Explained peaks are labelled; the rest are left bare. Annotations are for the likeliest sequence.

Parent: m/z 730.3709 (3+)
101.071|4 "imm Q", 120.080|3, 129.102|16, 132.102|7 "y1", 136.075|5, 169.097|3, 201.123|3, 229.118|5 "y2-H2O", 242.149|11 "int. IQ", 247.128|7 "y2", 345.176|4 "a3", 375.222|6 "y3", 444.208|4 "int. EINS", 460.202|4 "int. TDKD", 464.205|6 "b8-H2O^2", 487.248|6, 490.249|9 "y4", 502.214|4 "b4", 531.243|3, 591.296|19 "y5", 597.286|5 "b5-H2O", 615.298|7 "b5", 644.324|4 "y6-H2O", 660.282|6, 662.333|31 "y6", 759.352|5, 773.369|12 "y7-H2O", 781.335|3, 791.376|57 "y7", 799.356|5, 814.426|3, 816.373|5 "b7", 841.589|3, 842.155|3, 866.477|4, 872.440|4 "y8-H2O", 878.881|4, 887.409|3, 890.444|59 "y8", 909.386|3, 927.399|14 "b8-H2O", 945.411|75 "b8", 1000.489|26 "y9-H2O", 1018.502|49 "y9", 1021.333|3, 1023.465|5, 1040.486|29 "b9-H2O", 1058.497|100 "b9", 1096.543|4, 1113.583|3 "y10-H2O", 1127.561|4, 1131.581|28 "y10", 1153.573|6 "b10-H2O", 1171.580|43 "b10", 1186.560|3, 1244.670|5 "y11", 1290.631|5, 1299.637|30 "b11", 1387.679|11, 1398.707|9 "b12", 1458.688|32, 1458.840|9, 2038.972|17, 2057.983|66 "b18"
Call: EDKEINSEIIQVEATDKDL
Confidence in the match: fairly high
Monoisotopic mass: 2188.0747 Da
Mass error: +7.4 ppm
Share of listed intensity explained: 81%
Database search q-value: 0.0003
From protein: FAT atypical cadherin 1 (FAT1, A0A3Q1M5W5)
Observed mass: 2188.091 Da

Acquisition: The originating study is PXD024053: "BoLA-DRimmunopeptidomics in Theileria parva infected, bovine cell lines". The sample was sourced from Bos taurus. Protease treatment was omitted before the peptides were measured.